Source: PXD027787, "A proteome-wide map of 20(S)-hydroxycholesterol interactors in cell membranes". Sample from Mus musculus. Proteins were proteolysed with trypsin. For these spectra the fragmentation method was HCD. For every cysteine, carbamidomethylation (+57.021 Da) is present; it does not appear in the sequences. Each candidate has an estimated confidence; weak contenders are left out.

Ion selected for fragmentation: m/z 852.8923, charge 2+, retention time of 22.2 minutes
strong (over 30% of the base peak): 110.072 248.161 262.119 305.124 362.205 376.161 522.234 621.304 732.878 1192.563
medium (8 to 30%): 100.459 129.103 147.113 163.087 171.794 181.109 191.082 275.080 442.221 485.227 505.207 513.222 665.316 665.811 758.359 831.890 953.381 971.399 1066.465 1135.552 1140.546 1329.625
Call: [Carbamyl]-FNAHGDANTIVCNTK 85%
Error: +0.9 ppm | Explained intensity: 78% | Cleavages seen: 11 of 14 | Protein: Galectin-1 (Lgals1, P16045) | Position in protein: 50-64 | Species: Mus musculus | Measured neutral mass: 1703.770 Da | Order not fixed by the main ion series: D6-T9
Peak assignments:
- imm. H, 110.072
- y1-H2O, 129.103
- y1, 147.113
- a1, 163.087
- b1, 191.082
- y2, 248.161
- int CN, 275.080
- b2, 305.124
- y3, 362.205
- b3, 376.161
- a4, 485.227
- y4-NH3, 505.207
- b4, 513.222
- y4, 522.234
- y5, 621.304
- y12^2, 665.316
- b9-H2O, 953.381
- b9, 971.399
- b10-H2O, 1066.465
- y10, 1135.552
- y11, 1192.563
- y12, 1329.625